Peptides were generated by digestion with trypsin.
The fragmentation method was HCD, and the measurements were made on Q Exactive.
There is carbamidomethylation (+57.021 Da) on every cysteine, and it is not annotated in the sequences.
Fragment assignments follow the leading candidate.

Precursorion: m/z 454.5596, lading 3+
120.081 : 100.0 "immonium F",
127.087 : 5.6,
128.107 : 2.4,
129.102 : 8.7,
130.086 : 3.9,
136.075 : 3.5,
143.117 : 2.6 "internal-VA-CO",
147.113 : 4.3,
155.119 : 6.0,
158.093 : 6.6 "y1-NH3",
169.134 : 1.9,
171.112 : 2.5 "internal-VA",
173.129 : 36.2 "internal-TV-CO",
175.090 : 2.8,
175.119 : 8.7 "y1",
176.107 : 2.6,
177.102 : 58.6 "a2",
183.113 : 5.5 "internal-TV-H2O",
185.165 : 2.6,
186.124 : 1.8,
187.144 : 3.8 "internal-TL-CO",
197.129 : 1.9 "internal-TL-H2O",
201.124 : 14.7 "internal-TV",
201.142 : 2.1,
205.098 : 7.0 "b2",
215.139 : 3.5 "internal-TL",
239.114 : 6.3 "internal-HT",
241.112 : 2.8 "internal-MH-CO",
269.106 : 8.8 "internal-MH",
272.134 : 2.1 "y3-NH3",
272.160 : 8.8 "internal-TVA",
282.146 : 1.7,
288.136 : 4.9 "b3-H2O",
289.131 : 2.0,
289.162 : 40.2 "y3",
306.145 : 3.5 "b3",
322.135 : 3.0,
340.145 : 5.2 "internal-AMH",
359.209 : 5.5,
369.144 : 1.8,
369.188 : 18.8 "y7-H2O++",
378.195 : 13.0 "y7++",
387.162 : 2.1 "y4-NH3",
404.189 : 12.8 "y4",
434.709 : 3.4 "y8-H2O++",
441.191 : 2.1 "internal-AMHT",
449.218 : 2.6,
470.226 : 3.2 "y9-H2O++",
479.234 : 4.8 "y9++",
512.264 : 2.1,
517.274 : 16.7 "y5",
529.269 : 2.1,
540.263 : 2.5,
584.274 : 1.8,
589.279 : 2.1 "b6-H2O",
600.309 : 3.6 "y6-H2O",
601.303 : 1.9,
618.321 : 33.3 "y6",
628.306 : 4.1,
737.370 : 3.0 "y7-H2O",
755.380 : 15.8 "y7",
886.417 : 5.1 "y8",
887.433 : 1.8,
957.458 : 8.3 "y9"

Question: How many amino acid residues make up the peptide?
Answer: Number of residues: 13.

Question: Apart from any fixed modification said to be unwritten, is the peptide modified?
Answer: Modifications to report: none.

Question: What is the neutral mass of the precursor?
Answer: 1360.657 Da; that is (m/z − 1.00728) times 3.

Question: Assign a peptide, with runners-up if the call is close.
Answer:
1. GFTVAMHTLDGGR | 99%